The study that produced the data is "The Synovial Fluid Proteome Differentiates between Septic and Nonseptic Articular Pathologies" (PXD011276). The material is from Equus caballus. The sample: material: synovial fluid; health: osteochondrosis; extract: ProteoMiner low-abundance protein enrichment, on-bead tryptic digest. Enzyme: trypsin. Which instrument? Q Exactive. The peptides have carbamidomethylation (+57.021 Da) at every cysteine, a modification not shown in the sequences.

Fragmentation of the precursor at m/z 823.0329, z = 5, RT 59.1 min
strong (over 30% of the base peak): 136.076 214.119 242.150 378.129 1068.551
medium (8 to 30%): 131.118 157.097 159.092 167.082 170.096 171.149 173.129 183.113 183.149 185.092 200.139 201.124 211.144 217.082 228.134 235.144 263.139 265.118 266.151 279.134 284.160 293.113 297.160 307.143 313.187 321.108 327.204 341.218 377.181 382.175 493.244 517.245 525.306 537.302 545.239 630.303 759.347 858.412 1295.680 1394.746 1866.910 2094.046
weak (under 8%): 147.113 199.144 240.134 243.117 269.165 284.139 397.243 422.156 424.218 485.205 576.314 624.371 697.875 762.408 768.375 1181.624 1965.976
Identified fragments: {"y1": 147.113, "y2": 307.143, "y4": 493.244, "y5": 630.303, "y6": 759.347, "y7": 858.412, "y9": 1068.551, "y10": 1181.624, "y11": 1295.680, "y12": 1394.746, "y12(2+)": 697.875, "b2": 201.124, "b17": 1866.910, "b18": 1965.976, "b19": 2094.046, "b2-H2O": 183.113, "b3-H2O": 240.134, "a2": 173.129, "PSV-H2O internal": 266.151, "PSV internal": 284.160, "VVN internal": 313.187, "QVV internal": 327.204, "VLQ internal": 341.218, "PSVL internal": 397.243, "PSVLQ internal": 525.306, "PIVEH internal": 576.314, "PSVLQV internal": 624.371, "imm W": 159.092}
Plausible peptides:
- VTGWGNLKETWTGHIGEVQPSVLQVVNLPIVEHSVCK - 90%
Calculated monoisotopic mass: 4110.1361 Da; Error: -1.9 ppm; Explained intensity: 50%; Cleavages seen: 14 of 36; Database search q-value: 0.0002; Protein match: Prothrombin (F2, F7BFJ1); Position in protein: 501-537